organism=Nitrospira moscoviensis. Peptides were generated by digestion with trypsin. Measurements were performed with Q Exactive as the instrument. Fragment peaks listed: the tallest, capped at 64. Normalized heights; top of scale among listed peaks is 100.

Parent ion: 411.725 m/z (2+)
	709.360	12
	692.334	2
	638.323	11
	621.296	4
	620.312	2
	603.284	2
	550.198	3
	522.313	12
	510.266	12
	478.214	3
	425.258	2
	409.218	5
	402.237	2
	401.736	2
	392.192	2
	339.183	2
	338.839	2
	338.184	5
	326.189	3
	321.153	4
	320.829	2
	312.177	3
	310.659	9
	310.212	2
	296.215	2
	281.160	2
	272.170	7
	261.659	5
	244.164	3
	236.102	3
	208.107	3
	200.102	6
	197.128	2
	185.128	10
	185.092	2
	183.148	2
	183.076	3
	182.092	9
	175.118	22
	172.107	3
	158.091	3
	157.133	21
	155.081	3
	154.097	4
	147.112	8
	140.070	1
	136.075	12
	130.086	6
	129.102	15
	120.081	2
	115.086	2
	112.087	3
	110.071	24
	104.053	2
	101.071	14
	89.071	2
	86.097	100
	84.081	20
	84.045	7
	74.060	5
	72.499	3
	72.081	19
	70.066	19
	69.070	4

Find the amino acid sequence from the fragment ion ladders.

Precursor: m/z 411.725; charge: 2+; neutral mass: 821.435 Da.

y fragments, read from the C-terminus, starting with one water and one proton (19.018):
y1 175.118: +156.100 = R
y2 338.184: +163.066 = Y
y3 409.218: +71.034 = A
y4 510.266: +101.048 = T
y5 638.323: +128.057 = Q
y6 709.360: +71.037 = A
Difference between MH+ and the last y ion: 113.08 = L/I

matched_peptide = IAQTAYR; calculated_mass = 821.440 Da. The mass differences alone cannot distinguish L from I.

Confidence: confident, 99%
Peak annotations:
74.06: imm T
84.05: imm Q-NH3
86.10: imm L/I
101.07: imm Q
112.09: imm R-NH3
136.08: imm Y
157.13: a2
158.09: y1-NH3
172.11: int(AQ-CO)
175.12: y1
185.13: b2
200.10: int(AQ)
310.66: y5-H2O++
321.15: y2-NH3
338.18: y2
392.19: y3-NH3
409.22: y3
510.27: y4
620.31: y5-H2O
621.30: y5-NH3
638.32: y5
692.33: y6-NH3
709.36: y6